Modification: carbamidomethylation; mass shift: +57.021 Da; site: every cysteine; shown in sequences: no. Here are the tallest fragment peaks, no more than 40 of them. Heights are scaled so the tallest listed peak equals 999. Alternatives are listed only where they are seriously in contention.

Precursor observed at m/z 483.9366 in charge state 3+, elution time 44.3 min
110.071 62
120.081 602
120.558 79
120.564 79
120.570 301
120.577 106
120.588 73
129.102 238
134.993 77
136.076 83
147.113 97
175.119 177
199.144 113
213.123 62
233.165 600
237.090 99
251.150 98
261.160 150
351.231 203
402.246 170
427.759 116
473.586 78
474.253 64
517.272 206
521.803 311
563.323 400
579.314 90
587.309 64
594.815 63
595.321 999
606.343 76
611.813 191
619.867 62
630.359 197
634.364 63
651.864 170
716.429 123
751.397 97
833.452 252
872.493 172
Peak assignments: 175.12: y1, 402.25: y3, 517.27: y4, 630.36: y5, 872.49: y7, 521.80: y9^2, 595.32: y10^2, 651.86: y11^2, 261.16: b2, 563.32: y10-CH4SO^2, 619.87: y11-CH4SO^2, 233.17: a2, 120.08: imm. F
Shortlist:
1. FIM(+15.99)GINKLDNIR: 99%
PTMs: oxidation on M3; Calculated monoisotopic mass: 1448.7810 Da; Mass error: +4.8 ppm; Intensity explained: 58%; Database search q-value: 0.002; Protein match: Mitotic chromosome and X-chromosome-associated protein mix-1 (mix-1, Q09591); Taxon: Caenorhabditis elegans; Measured neutral mass: 1448.788 Da; Termini: one end was not made by the enzyme

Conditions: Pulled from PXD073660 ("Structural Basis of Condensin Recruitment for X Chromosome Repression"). The sample material stems from Caenorhabditis elegans. Experimental condition: treatment: BS3 cross-linking; dose: 0.5 mM BS3; extract: in-gel trypsin digest of cross-linked bands. Digested with trypsin. Instrument | Orbitrap Ascend.